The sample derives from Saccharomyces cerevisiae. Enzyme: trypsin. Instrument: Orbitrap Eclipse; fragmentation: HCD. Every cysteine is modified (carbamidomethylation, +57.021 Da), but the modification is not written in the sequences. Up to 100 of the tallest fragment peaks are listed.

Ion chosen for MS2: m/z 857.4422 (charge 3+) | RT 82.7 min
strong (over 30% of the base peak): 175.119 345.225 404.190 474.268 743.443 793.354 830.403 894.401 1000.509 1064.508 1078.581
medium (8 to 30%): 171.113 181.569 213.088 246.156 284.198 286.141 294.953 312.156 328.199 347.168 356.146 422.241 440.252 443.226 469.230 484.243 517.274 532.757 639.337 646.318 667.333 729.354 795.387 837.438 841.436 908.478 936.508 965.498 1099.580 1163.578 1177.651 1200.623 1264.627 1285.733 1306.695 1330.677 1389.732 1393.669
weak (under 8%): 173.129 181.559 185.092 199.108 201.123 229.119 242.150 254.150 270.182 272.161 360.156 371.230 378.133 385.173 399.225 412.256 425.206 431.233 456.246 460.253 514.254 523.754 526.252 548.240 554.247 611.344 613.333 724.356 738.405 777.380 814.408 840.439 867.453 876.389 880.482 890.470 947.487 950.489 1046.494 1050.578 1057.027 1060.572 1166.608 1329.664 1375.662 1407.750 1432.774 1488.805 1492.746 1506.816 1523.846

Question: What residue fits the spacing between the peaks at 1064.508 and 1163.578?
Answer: gap=99.070; residue=valine (V); residue mass=99.068

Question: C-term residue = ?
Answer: It is arginine (R).

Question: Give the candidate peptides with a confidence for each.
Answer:
- LGAPTPEELGLVETVK[Acetyl]TM[Oxidation]EIGGDR - 99%

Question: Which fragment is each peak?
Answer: [(894.401, "y8"), (1064.508, "y9"), (404.190, "y4"), (1000.509, "y9-CH4SO"), (830.403, "y8-CH4SO"), (175.119, "y1"), (1078.581, "b11"), (793.354, "y7"), (517.274, "y5"), (965.498, "b10"), (646.318, "y6"), (1177.651, "b12"), (1163.578, "y10"), (1264.627, "y11"), (356.146, "int PEE"), (440.252, "b5"), (171.113, "b2"), (532.757, "y9^2+"), (639.337, "int PEELGL"), (1393.669, "y12"), (729.354, "y7-CH4SO"), (908.478, "b9"), (1200.623, "y11-CH4SO"), (422.241, "b5-H2O"), (795.387, "b8"), (1099.580, "y10-CH4SO"), (469.230, "int PEEL"), (1330.677, "y12-CH4SO iso1"), (1389.732, "b14-H2O"), (347.168, "y3"), (1306.695, "b13"), (284.198, "int LGL"), (667.333, "int PTPEEL"), (242.150, "b3"), (399.225, "int GLVE"), (1046.494, "y9-H2O"), (229.119, "int VE"), (1060.572, "b11-H2O"), (199.108, "int PT"), (890.470, "b9-H2O"), (526.252, "int PEELG"), (1488.805, "b15-H2O"), (1057.027, "y19-H2O^2+"), (548.240, "int K[Acetyl]TM[Oxidation]E"), (1329.664, "y12-CH4SO"), (371.230, "int TVK[Acetyl]"), (1375.662, "y12-H2O"), (270.182, "int VK[Acetyl]"), (272.161, "int K[Acetyl]T"), (1506.816, "b15"), (378.133, "int TM[Oxidation]E"), (947.487, "b10-H2O"), (554.247, "int PTPEE"), (876.389, "y8-H2O"), (1492.746, "y13"), (173.129, "int TV-CO"), (880.482, "b17-H2O^2+"), (1407.750, "b14"), (523.754, "y9-H2O^2+"), (425.206, "int PTPE"), (777.380, "b8-H2O"), (412.256, "a5"), (254.150, "int K[Acetyl]T-H2O"), (201.123, "int TV")]

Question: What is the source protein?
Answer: T-complex protein 1 subunit theta (CCT8, P47079), residues 344 to 367.

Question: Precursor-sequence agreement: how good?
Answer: Calculated m/z 857.4388 implies an error of +4.0 ppm.